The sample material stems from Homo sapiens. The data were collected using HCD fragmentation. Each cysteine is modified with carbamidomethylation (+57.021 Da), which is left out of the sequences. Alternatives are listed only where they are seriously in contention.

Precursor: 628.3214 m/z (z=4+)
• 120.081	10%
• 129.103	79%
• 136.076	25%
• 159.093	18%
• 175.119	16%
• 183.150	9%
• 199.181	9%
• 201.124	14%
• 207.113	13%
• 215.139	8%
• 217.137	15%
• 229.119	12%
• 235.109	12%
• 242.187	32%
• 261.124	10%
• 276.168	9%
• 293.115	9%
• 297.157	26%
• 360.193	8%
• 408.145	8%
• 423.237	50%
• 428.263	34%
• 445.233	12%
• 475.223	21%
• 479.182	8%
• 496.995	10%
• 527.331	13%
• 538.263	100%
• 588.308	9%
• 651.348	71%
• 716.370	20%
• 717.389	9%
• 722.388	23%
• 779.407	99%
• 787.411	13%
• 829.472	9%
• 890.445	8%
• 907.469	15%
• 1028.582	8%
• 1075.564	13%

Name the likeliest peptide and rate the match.
LKPYVDLQAYEDPAQGALDFTR
Conf.: 0.99
Close rivals: none

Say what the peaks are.
120.081 F immonium, 136.076 Y immonium, 175.119 y1, 201.124 DL-CO internal, 207.113 AY-CO internal, 229.119 DL internal, 235.109 AY internal, 242.187 b2, 261.124 y4-NH3^2, 276.168 y2, 293.115 YE internal, 297.157 PAQ internal, 360.193 PYV internal, 423.237 y3, 445.233 y8-H2O^2, 475.223 PYVD internal, 479.182 AYED internal, 538.263 y4, 588.308 PYVDL internal, 651.348 y5, 722.388 y6, 779.407 y7, 890.445 y8-NH3, 907.469 y8, 1028.582 b9, 1075.564 y10